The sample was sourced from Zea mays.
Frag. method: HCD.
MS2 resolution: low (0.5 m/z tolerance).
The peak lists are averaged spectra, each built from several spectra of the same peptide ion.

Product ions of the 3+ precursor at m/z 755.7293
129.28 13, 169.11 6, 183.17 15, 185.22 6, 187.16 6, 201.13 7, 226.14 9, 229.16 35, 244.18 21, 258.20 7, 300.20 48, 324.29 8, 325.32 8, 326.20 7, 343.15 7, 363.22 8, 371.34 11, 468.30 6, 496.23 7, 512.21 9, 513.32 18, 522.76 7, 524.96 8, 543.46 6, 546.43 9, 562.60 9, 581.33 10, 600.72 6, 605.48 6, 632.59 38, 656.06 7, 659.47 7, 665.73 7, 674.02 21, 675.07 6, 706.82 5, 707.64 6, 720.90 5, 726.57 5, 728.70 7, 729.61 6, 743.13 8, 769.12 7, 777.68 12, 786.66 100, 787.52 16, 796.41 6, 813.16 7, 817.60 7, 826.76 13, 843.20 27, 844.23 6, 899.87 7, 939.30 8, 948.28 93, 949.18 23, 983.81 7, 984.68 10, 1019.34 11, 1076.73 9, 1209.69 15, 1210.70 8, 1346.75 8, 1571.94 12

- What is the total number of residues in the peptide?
  24 residues.

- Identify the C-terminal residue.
  K = lysine.

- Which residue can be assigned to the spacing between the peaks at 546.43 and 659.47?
  That is a gap of 113.04, so it matches leucine or isoleucine (L/I) (residue mass 113.08).

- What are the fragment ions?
  244.18 is y2 | 546.43 is y5 | 659.47 is y6 | 796.41 is y7 | 1209.69 is y14 | 1346.75 is y15 | 674.02 is y15(2+) | 1571.94 is y17 | 786.66 is y17(2+) | 524.96 is y17(3+) | 843.20 is y18(2+) | 562.60 is y18(3+) | 899.87 is y19(2+) | 948.28 is y20(2+) | 632.59 is y20(3+) | 983.81 is y21(2+) | 1019.34 is y22(2+) | 1076.73 is y23(2+) | 229.16 is b2 | 300.20 is b3 | 371.34 is b4 | 468.30 is b5 | 581.33 is b6 | 706.82 is b16(2+) | 129.28 is y1-H2O | 226.14 is y2-H2O | 777.68 is y17-H2O(2+) | 726.57 is b17-H2O(2+) | 201.13 is a2 | 939.30 is y20-H2O(2+) or b21-NH3(2+)

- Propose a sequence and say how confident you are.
  LDAAPLLPQHGGGGAGGHLSSQPK
Assignment confidence: 99%
Also possible: -

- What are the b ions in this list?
  b2, b3, b4, b5, b6 and b16.

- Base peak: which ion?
  At m/z 786.66: y17(2+), corresponding to the last 17 residues (PQHGGGGAGGHLSSQPK), charge 2+.

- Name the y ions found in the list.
  y2, y5, y6, y7, y14, y15, y17, y18, y19, y20, y21, y22 and y23.